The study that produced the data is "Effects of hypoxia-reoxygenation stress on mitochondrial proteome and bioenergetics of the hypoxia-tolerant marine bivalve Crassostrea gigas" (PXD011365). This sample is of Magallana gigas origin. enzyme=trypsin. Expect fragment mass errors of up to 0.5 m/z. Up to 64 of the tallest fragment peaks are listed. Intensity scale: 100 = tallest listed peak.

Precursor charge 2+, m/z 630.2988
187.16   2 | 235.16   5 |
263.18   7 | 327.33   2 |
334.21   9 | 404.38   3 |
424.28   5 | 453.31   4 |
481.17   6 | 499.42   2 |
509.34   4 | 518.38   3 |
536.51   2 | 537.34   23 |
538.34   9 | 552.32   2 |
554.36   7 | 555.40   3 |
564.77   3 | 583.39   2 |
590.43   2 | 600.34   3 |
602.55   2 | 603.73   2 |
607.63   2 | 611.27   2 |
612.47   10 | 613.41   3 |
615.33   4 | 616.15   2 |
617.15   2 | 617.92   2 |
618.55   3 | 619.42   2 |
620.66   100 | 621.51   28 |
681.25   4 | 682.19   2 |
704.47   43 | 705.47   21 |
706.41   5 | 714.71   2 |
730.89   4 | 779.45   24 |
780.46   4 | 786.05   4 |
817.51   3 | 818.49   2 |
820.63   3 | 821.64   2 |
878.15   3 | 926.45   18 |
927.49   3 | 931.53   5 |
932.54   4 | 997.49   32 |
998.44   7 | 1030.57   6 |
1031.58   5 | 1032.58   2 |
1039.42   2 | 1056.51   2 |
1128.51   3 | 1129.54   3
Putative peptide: MMAFFNNSLGK
Probability: 99%
Could also be: n/a
PTMs: none
Chemical formula: C56H86N14O15S2
Calculated monoisotopic mass: 1258.5839 Da
Matched intensity: 29%
Backbone bonds with an ion: 7 of 10
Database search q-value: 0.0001
Observed mass: 1258.583 Da
Order taken from the database: F5-N6, S8-L9, G10-K11
Fragment ions:
187.16,y2-17
235.16,a2
263.18,b2
334.21,b3
404.38,y4
453.31,a4
481.17,b4
499.42,y9^2+
518.38,y5
564.77,y10^2+
615.33,y6-17
779.45,y7
780.46,y7 M+1
926.45,y8
927.49,y8 M+1
997.49,y9
998.44,y9 M+1
1039.42,b9-17
1056.51,b9
1128.51,y10